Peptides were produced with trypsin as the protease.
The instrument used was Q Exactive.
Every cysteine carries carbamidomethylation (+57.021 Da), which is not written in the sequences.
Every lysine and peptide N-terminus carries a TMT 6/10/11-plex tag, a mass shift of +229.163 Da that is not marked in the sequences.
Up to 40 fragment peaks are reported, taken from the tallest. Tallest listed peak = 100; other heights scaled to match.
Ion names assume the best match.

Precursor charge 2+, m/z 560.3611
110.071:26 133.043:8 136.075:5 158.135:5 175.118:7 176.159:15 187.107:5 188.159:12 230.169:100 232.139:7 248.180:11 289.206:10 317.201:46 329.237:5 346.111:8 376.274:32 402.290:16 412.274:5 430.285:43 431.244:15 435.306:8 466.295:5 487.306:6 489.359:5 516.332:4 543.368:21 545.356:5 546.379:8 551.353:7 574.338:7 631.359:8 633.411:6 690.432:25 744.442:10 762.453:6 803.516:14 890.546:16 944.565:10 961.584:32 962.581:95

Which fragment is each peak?
376.274 (y1) | 489.359 (y2) | 546.379 (y3) | 633.411 (y4) | 690.432 (y5) | 803.516 (y6) | 317.201 (b1) | 430.285 (b2) | 487.306 (b3) | 574.338 (b4) | 631.359 (b5) | 744.442 (b6) | 412.274 (b2-H2O) | 289.206 (a1) | 402.290 (a2) | 551.353 (p-H2O++) | 230.169 (cleaved tag)

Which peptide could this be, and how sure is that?
SLGSGLK
Match probability: 99%